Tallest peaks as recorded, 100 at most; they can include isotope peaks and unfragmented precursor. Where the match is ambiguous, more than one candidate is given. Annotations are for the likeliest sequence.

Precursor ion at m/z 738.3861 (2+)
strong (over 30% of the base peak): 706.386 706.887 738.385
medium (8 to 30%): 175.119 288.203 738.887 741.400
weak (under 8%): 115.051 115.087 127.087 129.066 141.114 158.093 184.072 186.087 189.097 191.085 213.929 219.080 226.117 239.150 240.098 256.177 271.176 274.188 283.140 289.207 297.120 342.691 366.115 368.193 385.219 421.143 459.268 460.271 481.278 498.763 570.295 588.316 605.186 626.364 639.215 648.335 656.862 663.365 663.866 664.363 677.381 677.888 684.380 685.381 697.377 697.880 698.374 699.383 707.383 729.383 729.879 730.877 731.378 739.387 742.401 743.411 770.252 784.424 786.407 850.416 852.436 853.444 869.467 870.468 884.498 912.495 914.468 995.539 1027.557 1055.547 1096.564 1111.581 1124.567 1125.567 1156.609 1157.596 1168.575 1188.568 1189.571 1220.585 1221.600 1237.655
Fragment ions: 175.119 y1, 288.203 y2, 850.416 y7, 1220.585 y10, 256.177 b2, 385.219 b3, 626.364 b5, 784.424 b7, 912.495 b8, 1188.568 b10, 158.093 y1-NH3, 271.176 y2-NH3, 699.383 y6-CH4SO, 786.407 y7-CH4SO, 914.468 y8-CH4SO, 1027.557 y9-CH4SO, 239.150 b2-NH3, 368.193 b3-NH3, 481.278 b4-NH3, 1124.567 b10-CH4SO, 1237.655 b11-CH4SO, 884.498 a8, 706.386 precursor-CH4SO(2+), 729.383 precursor-H2O(2+), 738.385 precursor(2+), 289.207 y2+i, 706.887 precursor-CH4SO(2+)+i, 707.383 precursor-CH4SO(2+)+2i, 729.879 precursor-H2O(2+)+i, 738.887 precursor(2+)+i, 739.387 precursor(2+)+2i, 1125.567 b10-CH4SO+i, 1189.571 b10+i
Sequence: VREIQSAQM(ox)EIR, almost certain
Elemental formula: C60H106N20O21S | Theoretical neutral mass: 1474.7562 Da | Error: +1.0 ppm | Matched intensity: 75% | Cleavages seen: 7 of 11 | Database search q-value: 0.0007 | Taxon: Dreissena polymorpha
Apparently also in the isolation window: M(ox)AMSADM(ox)AGGSGGGQQGPQGQVR, charge 3, m/z 737.32; its peaks: 219.080 b2, 274.188 y2, 459.268 y4, 684.380 y6, 741.400 y7, 770.252 b7, 1168.575 y12

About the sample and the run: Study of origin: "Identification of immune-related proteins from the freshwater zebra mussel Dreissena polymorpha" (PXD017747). Sample: Dreissena polymorpha. Digestion: trypsin. The experiment used Q Exactive HF as its mass spectrometer.